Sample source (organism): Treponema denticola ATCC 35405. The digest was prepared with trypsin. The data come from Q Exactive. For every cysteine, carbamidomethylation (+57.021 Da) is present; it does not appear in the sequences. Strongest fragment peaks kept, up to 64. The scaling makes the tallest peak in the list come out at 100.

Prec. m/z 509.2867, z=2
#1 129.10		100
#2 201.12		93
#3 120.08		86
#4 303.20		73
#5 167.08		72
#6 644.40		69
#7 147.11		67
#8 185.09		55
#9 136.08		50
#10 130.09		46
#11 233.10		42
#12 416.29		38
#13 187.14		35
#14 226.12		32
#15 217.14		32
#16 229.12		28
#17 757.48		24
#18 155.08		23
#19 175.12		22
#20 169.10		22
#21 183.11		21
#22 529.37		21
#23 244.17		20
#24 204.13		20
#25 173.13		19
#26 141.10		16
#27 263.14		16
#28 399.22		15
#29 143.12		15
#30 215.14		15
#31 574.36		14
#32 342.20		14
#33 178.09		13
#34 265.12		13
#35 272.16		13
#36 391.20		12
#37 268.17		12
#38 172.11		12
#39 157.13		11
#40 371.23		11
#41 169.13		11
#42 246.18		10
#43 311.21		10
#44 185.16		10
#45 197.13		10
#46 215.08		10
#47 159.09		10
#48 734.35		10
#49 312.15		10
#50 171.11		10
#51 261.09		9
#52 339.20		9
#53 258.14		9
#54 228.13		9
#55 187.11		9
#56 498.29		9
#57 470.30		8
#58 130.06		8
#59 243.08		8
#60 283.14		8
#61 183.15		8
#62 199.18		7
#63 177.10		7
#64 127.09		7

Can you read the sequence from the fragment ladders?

Precursor: m/z 509.2867; charge: 2+; neutral mass: 1016.559 Da.

For the y series, read from the C-terminus and start from water plus a proton (19.018):
y1 147.11: +128.09 = K
y2 246.18: +99.07 = V
y3 303.20: +57.02 = G
y4 416.29: +113.09 = L/I
y5 529.37: +113.08 = L/I
y6 644.40: +115.03 = D
y7 757.48: +113.08 = L/I
Beyond the last y ion, up to the whole peptide (MH+): 260.09 = a mass that would fit E + M

Reading, N- to C-terminus: {260.09}LDLLGVK (unresolved stretches are given as masses). Any L could be I.

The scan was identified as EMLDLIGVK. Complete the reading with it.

EM accounts for the 260.09 gap (calc. 260.083).
Its calculated mass is 1016.558 Da, and the precursor gives 1016.559.

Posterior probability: 99%
Fragment matches:
129.10,y1-H2O
303.20,y3
644.40,y6
147.11,y1
130.09,y1-NH3
233.10,a2
416.29,y4
757.48,y7
529.37,y5
399.22,internal DLIG
342.20,internal LDL
246.18,y2
261.09,b2
243.08,b2-H2O